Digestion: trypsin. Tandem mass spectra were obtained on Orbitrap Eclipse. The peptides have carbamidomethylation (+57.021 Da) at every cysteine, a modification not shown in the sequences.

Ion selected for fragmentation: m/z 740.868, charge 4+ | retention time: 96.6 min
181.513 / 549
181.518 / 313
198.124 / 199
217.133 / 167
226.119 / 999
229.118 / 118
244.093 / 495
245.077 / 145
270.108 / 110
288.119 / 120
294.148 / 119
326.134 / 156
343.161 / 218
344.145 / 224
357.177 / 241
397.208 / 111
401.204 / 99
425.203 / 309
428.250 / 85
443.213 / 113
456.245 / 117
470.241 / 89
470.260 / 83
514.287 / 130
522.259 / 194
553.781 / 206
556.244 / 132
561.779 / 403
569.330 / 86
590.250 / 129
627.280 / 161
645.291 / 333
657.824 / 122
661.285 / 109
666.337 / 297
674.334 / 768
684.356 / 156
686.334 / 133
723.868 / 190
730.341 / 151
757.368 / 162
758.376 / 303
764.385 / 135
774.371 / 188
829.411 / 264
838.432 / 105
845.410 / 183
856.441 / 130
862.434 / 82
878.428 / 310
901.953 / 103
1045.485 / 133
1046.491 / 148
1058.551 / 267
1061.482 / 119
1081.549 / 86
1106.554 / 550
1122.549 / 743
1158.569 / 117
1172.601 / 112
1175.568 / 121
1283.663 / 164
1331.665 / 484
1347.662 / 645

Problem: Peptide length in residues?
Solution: A total of 26 residues.

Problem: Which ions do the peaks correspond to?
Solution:
| m/z | ion |
|---|---|
| 198.124 | int PQ-CO |
| 226.119 | int PQ |
| 229.118 | int DL |
| 244.093 | int DQ |
| 245.077 | b2 |
| 270.108 | int ATD-H2O |
| 288.119 | int ATD |
| 294.148 | y2 |
| 326.134 | b3-H2O |
| 343.161 | int DQV |
| 344.145 | b3 |
| 357.177 | int LDQ |
| 401.204 | int IATD |
| 425.203 | b4-H2O |
| 443.213 | b4 |
| 456.245 | int LDQV |
| 470.241 | int PQPF |
| 470.260 | int LLDQ |
| 522.259 | y4 |
| 556.244 | b5-H2O |
| 561.779 | y9++ |
| 627.280 | b6-H2O |
| 645.291 | b6 |
| 674.334 | y11++ |
| 723.868 | y12++ |
| 730.341 | int PFNLEE |
| 758.376 | b7 |
| 764.385 | y6 |
| 829.411 | b8 |
| 845.410 | y14++ |
| 878.428 | y7 |
| 901.953 | y15++ |
| 1045.485 | b10 |
| 1046.491 | b10 M+1 |
| 1058.551 | y9-CH4SO |
| 1122.549 | y9 |
| 1158.569 | b11 |
| 1283.663 | y11-CH4SO |
| 1347.662 | y11 |

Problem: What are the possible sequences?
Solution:
1. EDVVMAIATDLLDQVPQPFNLEEVM(ox)K | high

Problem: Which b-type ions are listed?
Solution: b2, b3, b4, b6, b7, b8, b10 and b11.

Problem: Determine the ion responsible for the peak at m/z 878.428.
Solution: m/z 878.428 is due to y7, that is, the last 7 residues (NLEEVMK), charge 1+.